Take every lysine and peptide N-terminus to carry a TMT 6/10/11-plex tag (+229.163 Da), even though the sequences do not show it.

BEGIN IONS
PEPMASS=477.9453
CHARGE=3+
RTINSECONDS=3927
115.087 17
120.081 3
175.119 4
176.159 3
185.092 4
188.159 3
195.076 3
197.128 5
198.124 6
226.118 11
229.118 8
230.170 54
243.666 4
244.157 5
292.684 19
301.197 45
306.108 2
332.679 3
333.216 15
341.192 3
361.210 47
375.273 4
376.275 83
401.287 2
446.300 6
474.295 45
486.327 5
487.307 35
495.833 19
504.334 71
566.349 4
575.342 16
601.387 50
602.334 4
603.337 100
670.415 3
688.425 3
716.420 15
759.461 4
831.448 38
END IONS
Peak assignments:
y1 376.275
y2 504.334
y3 601.387
y3 2+ 301.197
b1 361.210
b2 474.295
b3 603.337
b4 716.420
b5 831.448
y2-H2O 486.327
y2-NH3 487.307
y2-NH3 2+ 244.157
y3-NH3 2+ 292.684
a1 333.216
a2 446.300
a3 575.342
a4 688.425
PQ-CO internal 198.124
PQ internal 226.118
LD internal 229.118
whole tag 230.170
Match: MLELDPQK
Confidence: 0.99
Other possibilities: none close
Chemical formula: C58[13C]8H112N12[15N]2O18S; Calculated monoisotopic mass: 1430.8209 Da; Error: -4.8 ppm; Bonds covered: 7 of 7; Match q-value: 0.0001; Observed mass: 1430.814 Da; Order not fixed by the main ion series: none

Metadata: The origin of the sample is Equus caballus. Recorded for this sample: strain: Warmblood; material: gluteus medius muscle; mixed groups: myofibrillar myopathy and control horses in one TMT10 set; extract: RIPA buffer protein extract, tryptic peptides. Cleavage enzyme: trypsin. The peptides were measured on Q Exactive HF.